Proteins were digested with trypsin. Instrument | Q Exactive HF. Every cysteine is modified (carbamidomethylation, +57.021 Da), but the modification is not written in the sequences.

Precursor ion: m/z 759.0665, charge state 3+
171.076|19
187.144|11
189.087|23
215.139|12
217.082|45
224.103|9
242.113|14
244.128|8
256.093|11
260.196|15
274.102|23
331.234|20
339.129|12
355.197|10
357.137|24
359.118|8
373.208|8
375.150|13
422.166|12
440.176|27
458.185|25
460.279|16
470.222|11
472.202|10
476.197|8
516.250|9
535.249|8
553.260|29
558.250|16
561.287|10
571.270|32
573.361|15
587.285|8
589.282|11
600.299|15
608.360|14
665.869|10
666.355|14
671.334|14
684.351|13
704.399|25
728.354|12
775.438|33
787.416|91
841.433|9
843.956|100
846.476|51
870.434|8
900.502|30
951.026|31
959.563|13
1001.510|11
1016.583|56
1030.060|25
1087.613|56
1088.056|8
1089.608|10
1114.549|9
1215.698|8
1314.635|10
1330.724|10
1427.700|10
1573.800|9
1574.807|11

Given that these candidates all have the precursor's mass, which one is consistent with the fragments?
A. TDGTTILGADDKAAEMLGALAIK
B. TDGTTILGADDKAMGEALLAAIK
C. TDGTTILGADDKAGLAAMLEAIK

Answer: C
Matched fragment ions of the b and y series: 19 for A, 19 for B and 25 for C.

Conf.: very strong, 99%
What each peak is:
187.144	internal TI-CO
189.087	a2
215.139	internal TI
217.082	b2
244.128	internal DK
256.093	b3-H2O
260.196	y2
274.102	b3
331.234	y3
357.137	b4-H2O
359.118	internal GADD
373.208	internal GTTI
375.150	b4
458.185	b5-H2O
460.279	y4
476.197	b5
561.287	a6
571.270	b6-H2O
573.361	y5
589.282	b6
608.360	y12 2+
665.869	y13 2+
684.351	b7-H2O
704.399	y6
775.438	y7
787.416	y16 2+
843.956	y17 2+
846.476	y8
900.502	y18 2+
951.026	y19 2+
959.563	y9
1016.583	y10
1030.060	y21 2+
1087.613	y11
1215.698	y12
1330.724	y13
1573.800	y16
1574.807	y16 isotope